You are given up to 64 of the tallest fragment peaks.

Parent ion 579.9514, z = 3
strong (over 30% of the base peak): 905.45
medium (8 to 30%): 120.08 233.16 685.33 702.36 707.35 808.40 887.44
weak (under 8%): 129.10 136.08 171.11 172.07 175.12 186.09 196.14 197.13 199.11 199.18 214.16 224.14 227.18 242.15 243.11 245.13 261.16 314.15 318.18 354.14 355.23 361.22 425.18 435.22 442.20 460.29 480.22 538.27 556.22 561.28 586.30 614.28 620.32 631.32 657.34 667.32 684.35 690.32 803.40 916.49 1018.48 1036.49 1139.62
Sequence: FLGAAGNAMPTSC[Carbamidomethyl]VSVR (firm, 99%)
Modifications: carbamidomethylation on C13; Monoisotopic mass: 1736.8338 Da; Share of listed intensity explained: 78%; Backbone bonds with an ion: 11 of 16; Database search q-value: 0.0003; Source protein: UMOD/GP2/OIT3-like D8C domain-containing protein (NEMVEDRAFT_v1g239786, A7RPI5); Protein positions: 474-490; Species: Nematostella vectensis; Observed mass: 1736.832 Da; Residues the ladder does not order: F1-L2, A4-N7, S15-V16
Peak identities:
175.12: y1+
361.22: y3+
460.29: y4+
620.32: y5+
707.35: y6+
808.40: y7+
905.45: y8+
1036.49: y9+
261.16: b2+
318.18: b3+
631.32: b7+
702.36: b8+
690.32: y6-NH3+
887.44: y8-H2O+
1018.48: y9-H2O+
684.35: b8-H2O+
685.33: b8-NH3+
233.16: a2+
171.11: internal-LG
172.07: internal-GN
186.09: internal-NA
199.11: internal-PT
242.15: internal-LGA
243.11: internal-AGN
314.15: internal-AAGN
120.08: F immonium

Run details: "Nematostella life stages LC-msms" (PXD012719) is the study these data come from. Sample from Nematostella vectensis. The peptides result from digestion with trypsin. The experiment used Q Exactive as its mass spectrometer. Multiply charged fragments may be listed at their singly charged m/z, since the data were charge-deconvoluted.